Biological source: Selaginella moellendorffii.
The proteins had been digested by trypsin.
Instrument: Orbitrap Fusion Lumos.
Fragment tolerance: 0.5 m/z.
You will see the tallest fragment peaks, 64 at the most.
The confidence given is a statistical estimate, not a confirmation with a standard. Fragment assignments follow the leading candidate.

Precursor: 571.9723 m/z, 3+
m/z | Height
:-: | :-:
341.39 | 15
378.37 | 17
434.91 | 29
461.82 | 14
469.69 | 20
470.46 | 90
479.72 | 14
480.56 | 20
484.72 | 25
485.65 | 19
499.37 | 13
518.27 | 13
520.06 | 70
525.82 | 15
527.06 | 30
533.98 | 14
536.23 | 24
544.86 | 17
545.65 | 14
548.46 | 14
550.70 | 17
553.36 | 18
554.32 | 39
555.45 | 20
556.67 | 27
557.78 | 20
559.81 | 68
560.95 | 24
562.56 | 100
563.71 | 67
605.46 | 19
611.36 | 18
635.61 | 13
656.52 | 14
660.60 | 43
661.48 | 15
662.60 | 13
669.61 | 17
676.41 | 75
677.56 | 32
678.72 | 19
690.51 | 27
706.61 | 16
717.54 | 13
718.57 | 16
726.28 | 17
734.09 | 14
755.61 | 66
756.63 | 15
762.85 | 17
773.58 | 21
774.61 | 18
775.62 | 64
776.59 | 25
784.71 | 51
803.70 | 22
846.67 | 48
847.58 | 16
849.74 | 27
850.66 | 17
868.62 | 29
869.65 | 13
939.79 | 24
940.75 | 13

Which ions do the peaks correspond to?
mz,ion
562.56,y(6)
676.41,y(7)
775.62,y(8)
846.67,y(9)
480.56,y(10)++
656.52,b(6)
755.61,b(7)
378.37,b(7)++
868.62,b(8)
434.91,b(8)++
939.79,b(9)
470.46,b(9)++
520.06,b(10)++
706.61,b(14)++
784.71,b(16)++
677.56,y(7) iso1
756.63,b(7) iso1
776.59,y(8) iso1
847.58,y(9) iso1
869.65,b(8) iso1
940.75,b(9) iso1

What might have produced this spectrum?
KDSPLDVIAVNDSGGVK (almost certain)

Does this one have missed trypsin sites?
1 left uncut: after K1.